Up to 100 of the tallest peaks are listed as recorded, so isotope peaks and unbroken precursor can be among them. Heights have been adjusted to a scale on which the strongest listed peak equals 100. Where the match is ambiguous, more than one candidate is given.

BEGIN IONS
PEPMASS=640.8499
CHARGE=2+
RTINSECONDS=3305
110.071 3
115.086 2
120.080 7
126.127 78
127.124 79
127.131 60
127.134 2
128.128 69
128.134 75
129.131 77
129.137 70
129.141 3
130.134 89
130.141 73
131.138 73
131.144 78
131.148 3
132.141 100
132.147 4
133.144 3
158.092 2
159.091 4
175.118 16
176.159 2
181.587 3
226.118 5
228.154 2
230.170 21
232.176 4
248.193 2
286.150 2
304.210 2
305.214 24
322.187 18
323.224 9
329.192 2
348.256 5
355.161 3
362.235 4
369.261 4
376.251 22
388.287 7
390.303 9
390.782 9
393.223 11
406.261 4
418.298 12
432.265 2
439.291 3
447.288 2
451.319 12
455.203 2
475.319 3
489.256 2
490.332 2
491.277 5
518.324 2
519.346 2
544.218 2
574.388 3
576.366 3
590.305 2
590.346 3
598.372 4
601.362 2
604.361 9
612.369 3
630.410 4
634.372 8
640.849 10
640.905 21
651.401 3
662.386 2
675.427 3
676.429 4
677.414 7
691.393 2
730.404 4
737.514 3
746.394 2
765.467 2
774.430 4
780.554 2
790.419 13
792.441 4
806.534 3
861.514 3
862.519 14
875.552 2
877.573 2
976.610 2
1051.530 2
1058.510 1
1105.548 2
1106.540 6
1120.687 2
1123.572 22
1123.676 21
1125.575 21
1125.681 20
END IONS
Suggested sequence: (tmtpro)-ADVTTWQR
How sure: 99%
Modifications: a TMTpro tag on the N-terminus
Monoisotopic mass: 1279.6845 Da
Bond coverage: 6 of 7
Residues the ladder does not order: W6-Q7
Peak identities:
y1 175.118
y3 489.256
y4 590.305
y6 790.419
b1 376.251
b2 491.277
b3 590.346
b4 691.393
b5 792.441
y1-NH3 158.092
y2-NH3 286.150
b5-H2O 774.430
a1 348.256
parent^2 640.849
W immonium 159.091
whole tag 305.214
reporter ion 126.127
reporter ion 127.124
reporter ion 127.131
reporter ion 127.134
reporter ion 128.128
reporter ion 128.134
reporter ion 129.131
reporter ion 129.137
reporter ion 129.141
reporter ion 130.134
reporter ion 130.141
reporter ion 131.138
reporter ion 131.144
reporter ion 131.148
reporter ion 132.141
reporter ion 132.147
reporter ion 133.144

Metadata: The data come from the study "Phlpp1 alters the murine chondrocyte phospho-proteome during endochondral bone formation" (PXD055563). Organism of origin: Mus musculus. Digestion was done with trypsin. The measurements were made on Orbitrap Fusion Lumos.